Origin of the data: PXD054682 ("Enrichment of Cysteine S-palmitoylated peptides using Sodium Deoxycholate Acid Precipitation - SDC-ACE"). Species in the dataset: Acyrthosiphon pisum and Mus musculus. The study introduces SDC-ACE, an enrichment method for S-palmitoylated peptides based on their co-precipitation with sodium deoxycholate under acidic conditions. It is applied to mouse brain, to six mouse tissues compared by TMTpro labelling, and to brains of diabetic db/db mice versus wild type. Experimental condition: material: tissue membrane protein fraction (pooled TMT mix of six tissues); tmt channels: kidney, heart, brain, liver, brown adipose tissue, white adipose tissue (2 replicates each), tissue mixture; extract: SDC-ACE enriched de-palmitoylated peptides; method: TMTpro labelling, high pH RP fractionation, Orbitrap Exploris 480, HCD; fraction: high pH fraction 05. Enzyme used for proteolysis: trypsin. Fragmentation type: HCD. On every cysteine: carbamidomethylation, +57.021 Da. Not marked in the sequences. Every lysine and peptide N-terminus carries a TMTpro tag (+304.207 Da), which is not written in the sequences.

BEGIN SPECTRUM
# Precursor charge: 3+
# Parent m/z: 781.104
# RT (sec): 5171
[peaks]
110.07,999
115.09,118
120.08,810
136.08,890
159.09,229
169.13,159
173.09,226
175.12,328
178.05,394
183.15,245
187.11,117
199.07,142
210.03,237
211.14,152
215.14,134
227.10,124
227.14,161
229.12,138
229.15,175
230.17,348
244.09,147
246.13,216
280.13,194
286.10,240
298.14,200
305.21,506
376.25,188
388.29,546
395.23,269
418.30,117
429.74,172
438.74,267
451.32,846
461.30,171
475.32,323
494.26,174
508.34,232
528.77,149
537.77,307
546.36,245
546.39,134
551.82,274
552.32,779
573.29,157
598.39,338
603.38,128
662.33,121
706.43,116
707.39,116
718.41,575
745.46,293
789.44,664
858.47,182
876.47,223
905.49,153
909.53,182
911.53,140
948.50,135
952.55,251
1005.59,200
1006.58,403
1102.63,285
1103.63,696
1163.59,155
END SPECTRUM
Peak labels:
952.55 → y5
376.25 → b1 +A
475.32 → b2 +V
546.36 → b3 +A
603.38 → b4 +G
718.41 → b5 +D
789.44 → b6 +A
876.47 → b7 +S
1163.59 → b10 +ESA
911.53 → b13^2 +LLK
229.12 → y2-18
858.47 → b7-18
305.21 → tag ion
Proposed peptide: AVAGDASESALLKCIEV
Match probability: 99%
Calculated mass: 2340.2856 Da
Share of listed intensity explained: 20%
Bonds covered: 10 of 16
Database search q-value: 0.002
Measured neutral mass: 2340.290 Da
Cleavage: one end was not made by the enzyme